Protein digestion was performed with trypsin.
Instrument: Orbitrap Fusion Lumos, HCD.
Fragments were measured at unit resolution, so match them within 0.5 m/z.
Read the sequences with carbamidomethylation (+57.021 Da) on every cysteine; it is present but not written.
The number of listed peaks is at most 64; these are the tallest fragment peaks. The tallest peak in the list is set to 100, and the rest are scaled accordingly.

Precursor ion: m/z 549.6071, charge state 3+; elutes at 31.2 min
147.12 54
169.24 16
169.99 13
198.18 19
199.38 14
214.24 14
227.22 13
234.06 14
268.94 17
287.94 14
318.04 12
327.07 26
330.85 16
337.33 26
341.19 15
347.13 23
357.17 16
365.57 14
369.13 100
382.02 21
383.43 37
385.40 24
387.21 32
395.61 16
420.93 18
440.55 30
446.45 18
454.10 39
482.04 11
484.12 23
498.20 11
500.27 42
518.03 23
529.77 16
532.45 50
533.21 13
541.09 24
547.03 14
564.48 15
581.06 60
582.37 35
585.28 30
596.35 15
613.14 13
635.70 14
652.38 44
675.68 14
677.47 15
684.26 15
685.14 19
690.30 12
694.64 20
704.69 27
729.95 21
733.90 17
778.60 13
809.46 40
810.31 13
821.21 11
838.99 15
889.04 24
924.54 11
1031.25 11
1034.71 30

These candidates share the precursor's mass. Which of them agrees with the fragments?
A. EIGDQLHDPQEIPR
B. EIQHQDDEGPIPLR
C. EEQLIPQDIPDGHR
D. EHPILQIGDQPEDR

The answer is C. Matched b and y fragment ions: 1 for A, 5 for B, 10 for C and 0 for D.

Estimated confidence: near certain
Fragment matches: 369.13 = y3 | 383.43 = y10^3+ | 387.21 = b3 | 484.12 = y4 | 500.27 = b4 | 518.03 = y9^2+ | 581.06 = y5 | 582.37 = b10^2+ | 596.35 = b5-NH3 | 809.46 = y7 | 810.31 = y7 iso1 | 1034.71 = y9